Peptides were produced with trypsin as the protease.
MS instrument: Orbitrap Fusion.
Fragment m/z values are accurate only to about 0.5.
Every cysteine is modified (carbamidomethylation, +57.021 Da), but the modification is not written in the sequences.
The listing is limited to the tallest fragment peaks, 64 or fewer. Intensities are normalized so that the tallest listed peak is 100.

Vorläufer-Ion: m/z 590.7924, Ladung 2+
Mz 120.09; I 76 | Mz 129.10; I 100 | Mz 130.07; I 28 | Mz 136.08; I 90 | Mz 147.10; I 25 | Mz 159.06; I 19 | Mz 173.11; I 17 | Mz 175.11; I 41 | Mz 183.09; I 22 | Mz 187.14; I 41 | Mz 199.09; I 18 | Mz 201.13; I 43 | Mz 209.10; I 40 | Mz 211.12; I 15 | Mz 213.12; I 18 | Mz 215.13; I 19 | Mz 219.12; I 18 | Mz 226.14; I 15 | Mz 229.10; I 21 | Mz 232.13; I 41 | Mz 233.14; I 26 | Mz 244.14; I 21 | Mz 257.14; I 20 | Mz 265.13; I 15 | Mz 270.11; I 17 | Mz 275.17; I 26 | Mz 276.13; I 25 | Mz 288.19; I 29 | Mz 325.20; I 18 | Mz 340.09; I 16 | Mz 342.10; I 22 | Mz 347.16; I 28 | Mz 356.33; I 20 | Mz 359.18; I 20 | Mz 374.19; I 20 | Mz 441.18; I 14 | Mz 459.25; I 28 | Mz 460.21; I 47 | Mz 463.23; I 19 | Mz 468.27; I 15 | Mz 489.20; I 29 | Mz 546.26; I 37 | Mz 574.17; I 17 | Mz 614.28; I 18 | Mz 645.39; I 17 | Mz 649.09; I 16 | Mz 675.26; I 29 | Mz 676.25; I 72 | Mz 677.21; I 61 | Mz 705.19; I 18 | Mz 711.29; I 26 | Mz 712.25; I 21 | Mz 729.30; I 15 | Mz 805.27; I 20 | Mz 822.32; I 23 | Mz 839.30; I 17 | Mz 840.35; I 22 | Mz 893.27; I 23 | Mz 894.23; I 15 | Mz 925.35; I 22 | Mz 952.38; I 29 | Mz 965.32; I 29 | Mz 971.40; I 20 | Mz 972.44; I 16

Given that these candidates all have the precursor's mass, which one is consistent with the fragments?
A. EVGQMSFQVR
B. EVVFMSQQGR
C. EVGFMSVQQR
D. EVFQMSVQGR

Answer: D
Match counts for b and y ions: 3 for A, 5 for B, 3 for C and 8 for D.

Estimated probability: 99%
Peaks accounted for:
120.09  imm. F
175.11  y1
201.13  a2
211.12  b2-H2O
215.13  y2-NH3
229.10  b2
232.13  y2
459.25  y4
546.26  y5
805.27  y7
952.38  y8